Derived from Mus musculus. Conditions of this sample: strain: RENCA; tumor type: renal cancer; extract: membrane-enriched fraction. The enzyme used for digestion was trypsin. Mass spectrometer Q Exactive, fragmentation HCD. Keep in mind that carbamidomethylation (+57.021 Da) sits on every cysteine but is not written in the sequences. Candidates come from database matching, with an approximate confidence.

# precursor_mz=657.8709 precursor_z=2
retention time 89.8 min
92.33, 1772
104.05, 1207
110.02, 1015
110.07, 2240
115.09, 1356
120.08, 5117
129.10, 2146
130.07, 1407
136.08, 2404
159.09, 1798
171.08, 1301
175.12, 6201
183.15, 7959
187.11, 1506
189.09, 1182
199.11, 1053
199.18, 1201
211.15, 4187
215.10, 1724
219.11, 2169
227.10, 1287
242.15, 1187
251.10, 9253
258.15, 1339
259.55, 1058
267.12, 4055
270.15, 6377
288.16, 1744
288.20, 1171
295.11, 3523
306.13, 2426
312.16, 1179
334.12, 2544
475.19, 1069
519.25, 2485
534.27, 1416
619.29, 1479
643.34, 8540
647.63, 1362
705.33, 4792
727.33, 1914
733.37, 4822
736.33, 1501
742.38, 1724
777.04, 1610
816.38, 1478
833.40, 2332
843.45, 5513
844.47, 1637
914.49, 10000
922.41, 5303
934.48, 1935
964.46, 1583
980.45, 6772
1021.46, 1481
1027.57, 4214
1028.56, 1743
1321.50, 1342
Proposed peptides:
  STVIASLPELER	high, 99%
Mods: none; Formula: C57H99N15O20; Calculated mass: 1313.7191 Da; Error: +6.2 ppm; Bond coverage: 6 of 11; Source protein: Transmembrane protein 131 (Tmem131, O70472); Measured neutral mass: 1313.727 Da; Order not shown by the fragments: S1-T2, S6-L7, P8-E11
Peaks accounted for:
175.12,y1
643.34,y5
843.45,y7
914.49,y8
1027.57,y9
189.09,b2
288.16,b3
171.08,b2-18
270.15,b3-18